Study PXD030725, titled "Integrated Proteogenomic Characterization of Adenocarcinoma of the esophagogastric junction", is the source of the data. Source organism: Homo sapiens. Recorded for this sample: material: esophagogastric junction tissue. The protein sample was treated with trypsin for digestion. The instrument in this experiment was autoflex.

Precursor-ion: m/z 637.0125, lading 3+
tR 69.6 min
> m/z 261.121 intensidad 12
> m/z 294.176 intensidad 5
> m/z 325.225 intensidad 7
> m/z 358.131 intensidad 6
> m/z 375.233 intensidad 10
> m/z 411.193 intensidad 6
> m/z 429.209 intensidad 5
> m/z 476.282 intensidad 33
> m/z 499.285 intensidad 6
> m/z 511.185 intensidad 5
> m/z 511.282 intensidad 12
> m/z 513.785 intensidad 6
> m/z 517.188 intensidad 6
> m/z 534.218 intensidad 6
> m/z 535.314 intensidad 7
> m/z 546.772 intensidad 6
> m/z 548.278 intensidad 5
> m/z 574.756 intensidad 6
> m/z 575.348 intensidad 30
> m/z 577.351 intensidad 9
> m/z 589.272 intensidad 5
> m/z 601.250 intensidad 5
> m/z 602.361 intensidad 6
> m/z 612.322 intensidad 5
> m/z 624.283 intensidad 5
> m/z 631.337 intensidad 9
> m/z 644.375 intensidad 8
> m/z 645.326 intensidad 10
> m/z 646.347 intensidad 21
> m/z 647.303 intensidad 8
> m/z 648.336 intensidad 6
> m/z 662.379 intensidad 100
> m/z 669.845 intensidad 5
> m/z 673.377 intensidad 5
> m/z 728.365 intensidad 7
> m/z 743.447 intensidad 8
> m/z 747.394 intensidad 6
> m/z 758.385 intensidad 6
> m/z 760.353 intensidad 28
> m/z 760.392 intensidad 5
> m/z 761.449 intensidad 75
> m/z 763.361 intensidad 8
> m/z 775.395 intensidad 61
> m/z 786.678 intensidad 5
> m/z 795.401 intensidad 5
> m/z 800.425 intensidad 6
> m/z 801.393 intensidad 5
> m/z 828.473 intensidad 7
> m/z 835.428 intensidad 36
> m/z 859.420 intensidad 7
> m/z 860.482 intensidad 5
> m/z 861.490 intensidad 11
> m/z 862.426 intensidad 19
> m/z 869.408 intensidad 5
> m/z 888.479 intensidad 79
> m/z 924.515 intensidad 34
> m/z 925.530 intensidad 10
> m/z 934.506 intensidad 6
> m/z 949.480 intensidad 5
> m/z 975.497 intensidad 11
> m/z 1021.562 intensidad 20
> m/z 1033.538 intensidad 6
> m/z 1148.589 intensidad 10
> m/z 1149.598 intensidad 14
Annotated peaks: [(261.121, "int(PY)"), (375.233, "y3"), (476.282, "y4"), (499.285, "b4"), (511.282, "y9 2+"), (534.218, "int(QEFE)"), (575.348, "y5"), (631.337, "precursor-NH3 3+"), (644.375, "y6-H2O"), (646.347, "b5"), (662.379, "y6"), (761.449, "y7"), (775.395, "b6"), (860.482, "a7"), (888.479, "b7"), (924.515, "y8"), (1021.562, "y9"), (1148.589, "b9"), (1149.598, "b9 13C")]
Leading candidate: KLQEFELPYVSVTSLR
Probability correct: 99%
Elemental formula: C88H141N21O26
Calculated monoisotopic mass: 1908.0357 Da
Mass error: -10.5 ppm
Explained intensity: 61%
Bonds covered: 10 of 15
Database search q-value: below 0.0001
Order not shown by the fragments: K1-E4, S14-R16